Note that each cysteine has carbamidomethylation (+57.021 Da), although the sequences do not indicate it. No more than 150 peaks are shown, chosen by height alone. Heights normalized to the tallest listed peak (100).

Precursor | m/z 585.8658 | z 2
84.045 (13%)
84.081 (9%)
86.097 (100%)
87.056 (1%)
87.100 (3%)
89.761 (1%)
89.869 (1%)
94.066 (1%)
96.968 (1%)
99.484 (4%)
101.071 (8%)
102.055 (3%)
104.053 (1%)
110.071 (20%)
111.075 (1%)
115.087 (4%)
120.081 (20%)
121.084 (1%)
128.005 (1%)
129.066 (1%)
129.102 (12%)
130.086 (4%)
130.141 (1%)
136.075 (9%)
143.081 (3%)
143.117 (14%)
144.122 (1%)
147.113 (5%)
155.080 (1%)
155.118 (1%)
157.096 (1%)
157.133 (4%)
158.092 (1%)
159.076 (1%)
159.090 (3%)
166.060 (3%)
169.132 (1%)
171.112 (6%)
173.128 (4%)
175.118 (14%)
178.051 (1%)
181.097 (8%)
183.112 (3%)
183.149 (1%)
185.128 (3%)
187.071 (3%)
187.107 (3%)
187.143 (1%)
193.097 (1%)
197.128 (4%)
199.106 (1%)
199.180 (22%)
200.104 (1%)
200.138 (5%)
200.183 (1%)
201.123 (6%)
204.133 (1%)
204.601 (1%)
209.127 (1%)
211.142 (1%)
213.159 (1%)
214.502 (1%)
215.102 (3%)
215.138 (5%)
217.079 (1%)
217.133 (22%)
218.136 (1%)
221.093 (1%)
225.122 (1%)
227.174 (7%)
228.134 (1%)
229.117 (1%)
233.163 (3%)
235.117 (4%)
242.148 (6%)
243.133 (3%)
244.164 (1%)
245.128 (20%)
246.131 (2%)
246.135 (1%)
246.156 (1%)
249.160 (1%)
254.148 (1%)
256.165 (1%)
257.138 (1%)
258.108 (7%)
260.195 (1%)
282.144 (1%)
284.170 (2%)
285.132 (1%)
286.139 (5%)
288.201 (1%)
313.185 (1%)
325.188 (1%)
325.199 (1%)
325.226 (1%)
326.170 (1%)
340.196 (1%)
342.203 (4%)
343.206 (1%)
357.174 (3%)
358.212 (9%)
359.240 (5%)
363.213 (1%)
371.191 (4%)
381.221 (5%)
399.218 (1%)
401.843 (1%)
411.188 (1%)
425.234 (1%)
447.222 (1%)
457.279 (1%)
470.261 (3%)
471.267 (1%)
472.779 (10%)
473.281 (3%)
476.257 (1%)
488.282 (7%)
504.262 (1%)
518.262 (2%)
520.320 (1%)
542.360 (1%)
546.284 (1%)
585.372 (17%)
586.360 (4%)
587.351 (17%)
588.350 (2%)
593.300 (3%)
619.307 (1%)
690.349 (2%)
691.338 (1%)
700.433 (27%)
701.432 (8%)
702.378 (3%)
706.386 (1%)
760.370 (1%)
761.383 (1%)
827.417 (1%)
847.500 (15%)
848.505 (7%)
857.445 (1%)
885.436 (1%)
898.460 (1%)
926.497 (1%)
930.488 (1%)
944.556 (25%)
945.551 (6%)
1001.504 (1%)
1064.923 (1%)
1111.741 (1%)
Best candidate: ILPFLVEIAR, near certain
Molecular formula: C57H95N13O13 | Theoretical neutral mass: 1169.7172 Da | Precursor error: -0.2 ppm | Share of listed intensity explained: 56% | Bond coverage: 7 of 9 | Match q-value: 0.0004 | Protein match: Mitochondrial import inner membrane translocase subunit TIM50 (PTTT1_LOCUS1416, A0A8J9X0N9) | Position in protein: 145-154 | Precursor neutral mass: 1169.717 Da | Order not shown by the fragments: L5-V6
Fragment ions: 175.12: y1 +R; 246.16: y2 +A; 359.24: y3 +I; 488.28: y4 +E; 700.43: y6 +LV; 847.50: y7 +F; 944.56: y8 +P; 472.78: y8^2; 227.17: b2 +IL; 158.09: y1-NH3; 342.20: y6-NH3^2; 520.32: y9-H2O^2; 199.18: a2; 157.13: internal IA-CO; 183.15: internal LP-CO; 185.13: internal IA; 201.12: internal VE-CO; 211.14: internal LP; 213.16: internal LV; 215.14: internal EI-CO; 217.13: internal PF-CO; 225.12: internal EI-H2O; 229.12: internal VE; 243.13: internal EI; 245.13: internal PF; 358.21: internal LPF; 457.28: internal PFLV; 84.05: Imm-E-H2O; 86.10: Imm-L/I; 102.06: Imm-E; 120.08: Imm-F; 87.10: Imm-L/I+i; 121.08: Imm-F+i; 200.18: a2+i; 218.14: internal PF-CO+i; 246.13: internal PF+i; 473.28: y8^2+i; 701.43: y6+i; 848.51: y7+i

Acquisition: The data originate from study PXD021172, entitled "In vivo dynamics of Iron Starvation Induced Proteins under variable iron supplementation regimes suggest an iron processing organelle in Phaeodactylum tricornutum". Sample origin: Phaeodactylum tricornutum. Sample details: material: cells. Proteins were cut into peptides with trypsin. Instrument: Q Exactive Plus.